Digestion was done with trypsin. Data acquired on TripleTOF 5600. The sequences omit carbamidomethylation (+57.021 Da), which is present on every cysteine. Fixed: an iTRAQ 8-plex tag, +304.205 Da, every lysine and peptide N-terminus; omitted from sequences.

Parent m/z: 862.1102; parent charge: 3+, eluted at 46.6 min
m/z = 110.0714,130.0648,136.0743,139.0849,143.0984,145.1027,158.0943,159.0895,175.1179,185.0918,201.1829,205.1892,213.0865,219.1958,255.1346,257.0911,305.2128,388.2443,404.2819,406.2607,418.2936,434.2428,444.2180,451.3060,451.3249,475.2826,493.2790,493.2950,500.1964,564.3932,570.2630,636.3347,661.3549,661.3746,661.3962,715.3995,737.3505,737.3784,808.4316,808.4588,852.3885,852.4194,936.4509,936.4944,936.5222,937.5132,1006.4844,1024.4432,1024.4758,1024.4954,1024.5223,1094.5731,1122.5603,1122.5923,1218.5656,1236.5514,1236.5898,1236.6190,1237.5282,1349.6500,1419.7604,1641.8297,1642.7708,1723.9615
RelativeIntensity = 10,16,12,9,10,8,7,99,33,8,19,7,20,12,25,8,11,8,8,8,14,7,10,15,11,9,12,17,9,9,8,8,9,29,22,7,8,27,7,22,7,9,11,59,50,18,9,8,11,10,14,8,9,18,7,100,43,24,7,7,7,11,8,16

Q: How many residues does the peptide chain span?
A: The peptide is 21 residues long.

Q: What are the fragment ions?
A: y1 (175.1179), y6 (636.3347), y7 (737.3784), y8 (852.4194), y10 (1024.4954), y11^2+ (570.2630), y12 (1236.5514), y13 (1349.6500), b1 (406.2607), b2 (493.2950), b4 (661.3746), b5 (808.4588), b6 (936.5222), b7 (1122.5923), y1-NH3 (158.0943), y10-H2O (1006.4844), y12-H2O (1218.5656), b2-H2O (475.2826), internal SP (185.0918), internal PD (213.0865), internal PDTAD (500.1964), immonium W (159.0895), tag ion (305.2128)

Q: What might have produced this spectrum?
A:
1. TSPAFQWLIPDTADTTATSTR	firm, 99%

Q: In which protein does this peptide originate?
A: Deoxyribonuclease (A0ABI7WSF3), residues 210 to 230.